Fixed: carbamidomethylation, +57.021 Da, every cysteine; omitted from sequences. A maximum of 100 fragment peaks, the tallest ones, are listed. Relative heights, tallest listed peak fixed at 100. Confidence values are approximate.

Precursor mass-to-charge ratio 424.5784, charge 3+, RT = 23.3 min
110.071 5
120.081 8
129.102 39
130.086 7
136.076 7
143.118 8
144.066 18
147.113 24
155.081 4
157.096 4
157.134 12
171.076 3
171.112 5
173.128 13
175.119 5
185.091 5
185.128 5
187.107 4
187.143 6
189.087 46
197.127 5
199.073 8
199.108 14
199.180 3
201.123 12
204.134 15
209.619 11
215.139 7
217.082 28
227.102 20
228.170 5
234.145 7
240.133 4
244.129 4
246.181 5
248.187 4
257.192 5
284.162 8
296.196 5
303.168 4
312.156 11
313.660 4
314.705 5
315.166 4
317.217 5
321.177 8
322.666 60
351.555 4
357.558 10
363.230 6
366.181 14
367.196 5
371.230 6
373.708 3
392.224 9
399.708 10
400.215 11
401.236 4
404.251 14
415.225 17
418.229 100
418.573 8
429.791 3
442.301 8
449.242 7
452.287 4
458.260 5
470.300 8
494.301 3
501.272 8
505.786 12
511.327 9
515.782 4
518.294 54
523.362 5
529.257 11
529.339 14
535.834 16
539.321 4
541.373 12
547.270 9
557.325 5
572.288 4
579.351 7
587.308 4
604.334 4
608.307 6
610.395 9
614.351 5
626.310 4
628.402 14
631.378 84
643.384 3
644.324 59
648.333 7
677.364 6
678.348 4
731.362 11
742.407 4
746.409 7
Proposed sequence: VKLTVSPEPSSK (0.99)
PTMs: none | Molecular formula: C56H98N14O19 | Monoisotopic mass: 1270.7133 Da | Mass error: +0.1 ppm | Explained intensity: 40% | Bond coverage: 9 of 11
Fragment matches: 418.229 = y4; 322.666 = y6(2+); 644.324 = y6; 129.102 = y1-18; 147.113 = y1; 628.402 = b6; 366.181 = y7(2+); 541.373 = b5; 731.362 = y7; 400.215 = y4-18; 209.619 = y4(2+); 529.257 = y5-18; 547.270 = y5; 610.395 = b6-18; 321.177 = y3; 284.162 = internal VSP; 442.301 = b4; 418.573 = precursor-18(3+); 130.086 = y1-17; 234.145 = y2; 363.230 = b7(2+); 314.705 = b6(2+); 228.170 = b2; 523.362 = b5-18; 313.660 = y6-18(2+); 303.168 = y3-18; 401.236 = internal LTVS; 626.310 = y6-18

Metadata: Experimental condition: run type: standard. Fragmentation: HCD. These are synthetic peptides, not a digest.